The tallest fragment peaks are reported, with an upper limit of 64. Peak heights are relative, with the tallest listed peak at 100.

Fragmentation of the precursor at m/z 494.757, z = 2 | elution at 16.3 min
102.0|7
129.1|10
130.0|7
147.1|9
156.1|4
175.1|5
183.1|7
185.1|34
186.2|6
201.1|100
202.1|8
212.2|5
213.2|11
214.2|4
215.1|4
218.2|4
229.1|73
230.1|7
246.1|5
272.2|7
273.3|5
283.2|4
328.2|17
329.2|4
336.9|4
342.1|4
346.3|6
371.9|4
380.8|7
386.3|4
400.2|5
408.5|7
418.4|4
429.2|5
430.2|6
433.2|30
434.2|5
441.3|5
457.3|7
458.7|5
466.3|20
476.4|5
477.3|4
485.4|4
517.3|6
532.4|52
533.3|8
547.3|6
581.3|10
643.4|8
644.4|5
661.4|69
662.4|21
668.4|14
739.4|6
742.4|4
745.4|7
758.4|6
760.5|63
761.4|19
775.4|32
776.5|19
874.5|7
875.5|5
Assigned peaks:
ion	m/z
y1 +R	175.1
y3 +NG	346.3
y4 +S	433.2
y5 +V	532.4
y6 +E	661.4
y7 +V	760.5
y7++	380.8
b2 +DI	229.1
b4 +VE	457.3
y7-H2O	742.4
b7-H2O	739.4
a2	201.1
b3 or y3-H2O	328.2
y4 M+1	434.2
y5 M+1	533.3
y6 M+1	662.4
y7 M+1	761.4
Candidates:
- DIVEVSNGR (prob. 99%)
Theoretical neutral mass: 987.4985 Da
Intensity explained: 58%
Bond coverage: 6 of 8
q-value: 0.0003
Protein match: Impact N-terminal domain-containing protein (Ccel_0180, B8I4L4)
Location: 187-195
Species: Ruminiclostridium cellulolyticum
Neutral mass: 987.499 Da
Order taken from the database: D1-I2, N7-G8

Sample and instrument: Protease for the digest: trypsin. Instrument: LTQ Orbitrap Elite (fragmentation by HCD). MS2 resolution: low (0.5 m/z tolerance).